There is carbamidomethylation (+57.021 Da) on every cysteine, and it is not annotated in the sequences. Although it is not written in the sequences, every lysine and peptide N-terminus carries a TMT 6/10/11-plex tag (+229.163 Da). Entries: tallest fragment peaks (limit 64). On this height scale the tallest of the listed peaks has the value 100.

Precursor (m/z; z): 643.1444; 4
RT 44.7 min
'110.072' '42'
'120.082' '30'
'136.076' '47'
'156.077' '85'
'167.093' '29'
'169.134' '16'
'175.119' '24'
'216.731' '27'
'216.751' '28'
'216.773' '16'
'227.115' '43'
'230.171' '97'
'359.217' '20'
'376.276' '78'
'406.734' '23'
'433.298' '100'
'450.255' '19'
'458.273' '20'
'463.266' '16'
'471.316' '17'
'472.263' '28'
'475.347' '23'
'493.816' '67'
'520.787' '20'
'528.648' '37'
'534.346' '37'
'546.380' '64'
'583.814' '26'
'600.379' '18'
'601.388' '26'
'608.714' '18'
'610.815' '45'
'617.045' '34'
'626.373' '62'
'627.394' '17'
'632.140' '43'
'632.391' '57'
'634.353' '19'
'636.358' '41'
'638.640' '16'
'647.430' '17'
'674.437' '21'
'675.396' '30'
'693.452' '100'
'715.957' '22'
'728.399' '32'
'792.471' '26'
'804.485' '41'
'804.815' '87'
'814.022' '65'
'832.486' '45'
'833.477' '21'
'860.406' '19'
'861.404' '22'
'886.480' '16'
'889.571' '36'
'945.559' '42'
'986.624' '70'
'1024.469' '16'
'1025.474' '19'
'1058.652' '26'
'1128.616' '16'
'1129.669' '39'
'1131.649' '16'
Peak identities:
- y1 +K, 376.276
- y2 +G, 433.298
- y3 +L, 546.380
- y4 +F, 693.452
- y6 +PV, 889.571
- y7 +P, 986.624
- y7(2+), 493.816
- y9(2+) +SK, 715.957
- y11(2+) +PV, 814.022
- b6(2+), 472.263
- b7(2+) +P, 520.787
- b10(2+) +VSK, 792.471
- b10(3+), 528.648
- b13(3+) +PPV, 626.373
- b14(3+) +F, 675.396
- b4-NH3, 728.399
- b11-NH3(2+), 832.486
- prec-H2O(4+), 638.640
- Imm-F, 120.082
- cleaved tag, 230.171
What it could be:
- DRPFPTPVSKPPVFLGK (99%)
PTMs: only the fixed ones
Mass error: +3.3 ppm
Backbone bonds with an ion: 9 of 16
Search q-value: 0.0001
Order not fixed by the main ion series: D1-T6, S9-K10, P12-V13

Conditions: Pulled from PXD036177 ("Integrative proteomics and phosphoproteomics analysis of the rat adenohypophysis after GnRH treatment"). The sample was sourced from Rattus norvegicus. Sample details: material: adenohypophysis; multiplexed conditions: negative control and GnRH (gonadorelin) treated. The protease used was trypsin. Fragmentation was carried out by HCD, with Q Exactive HF as the instrument.